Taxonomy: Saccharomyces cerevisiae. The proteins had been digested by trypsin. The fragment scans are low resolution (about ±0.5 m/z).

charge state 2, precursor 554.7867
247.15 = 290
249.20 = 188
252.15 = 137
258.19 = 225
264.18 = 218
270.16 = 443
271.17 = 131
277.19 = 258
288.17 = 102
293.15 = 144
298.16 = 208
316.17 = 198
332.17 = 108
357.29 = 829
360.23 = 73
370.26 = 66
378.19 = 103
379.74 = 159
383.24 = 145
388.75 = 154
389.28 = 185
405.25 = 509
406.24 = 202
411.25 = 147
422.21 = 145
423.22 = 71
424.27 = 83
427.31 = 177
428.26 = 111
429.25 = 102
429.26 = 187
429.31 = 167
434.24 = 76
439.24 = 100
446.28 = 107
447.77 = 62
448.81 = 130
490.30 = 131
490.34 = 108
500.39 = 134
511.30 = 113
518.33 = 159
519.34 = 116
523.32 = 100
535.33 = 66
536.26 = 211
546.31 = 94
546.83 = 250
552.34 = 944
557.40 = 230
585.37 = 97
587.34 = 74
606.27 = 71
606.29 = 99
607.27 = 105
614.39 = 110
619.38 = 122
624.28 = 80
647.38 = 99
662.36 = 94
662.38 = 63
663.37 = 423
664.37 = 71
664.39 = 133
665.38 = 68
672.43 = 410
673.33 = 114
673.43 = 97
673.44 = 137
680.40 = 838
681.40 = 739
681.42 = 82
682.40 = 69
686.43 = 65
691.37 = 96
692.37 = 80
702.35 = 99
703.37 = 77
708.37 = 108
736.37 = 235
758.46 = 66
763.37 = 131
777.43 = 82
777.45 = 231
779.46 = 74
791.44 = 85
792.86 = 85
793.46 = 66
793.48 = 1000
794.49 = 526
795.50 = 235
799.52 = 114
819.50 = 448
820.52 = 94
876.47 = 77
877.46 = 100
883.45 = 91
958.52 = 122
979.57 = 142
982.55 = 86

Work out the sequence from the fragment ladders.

The neutral mass of the precursor (m/z 554.7867, 2+) is 1107.559 Da.

y ions read from the C-terminal end; the starting point is water plus a proton (19.018):
y(n) 389.28: +370.26 = an unresolved gap
y(n) 552.34: +163.06 = Y
y(n) 680.40: +128.06 = K/Q
y(n) 793.48: +113.08 = L/I
y(n) 979.57: +186.09 = W
Beyond the last y ion, up to the whole peptide (MH+): 129.00 = E

b fragments, read from the N-terminus, starting with one proton (1.007):
b2 316.17: +315.16 = perhaps E + W (order unknown)
b3 429.26: +113.09 = L/I
b4 557.40: +128.14 = K/Q

Sequence with mass gaps: EWL(K/Q)Y[370.26]. L is written for L/I.

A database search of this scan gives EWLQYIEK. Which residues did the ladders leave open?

370.26 Da is IEK, whose residues add up to 370.222.
Whole peptide: calculated 1107.560 Da, measured 1107.559.

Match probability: 99%
Annotated peaks:
y3+ +IEK: 389.28
y4+ +Y: 552.34
y5+ +Q: 680.40
y6+ +L: 793.48
y7+ +W: 979.57
b2+ +EW: 316.17
b3+ +L: 429.26
b4+ +Q: 557.40
y2-H2O+: 258.19
y4-NH3+: 535.33
y5-H2O+: 662.36
y5-NH3+: 663.37
b2-H2O+: 298.16
b3-H2O+: 411.25
b5-H2O+: 702.35
a2+: 288.17
y5-NH3+ M+1: 664.37
y6+ M+1: 794.49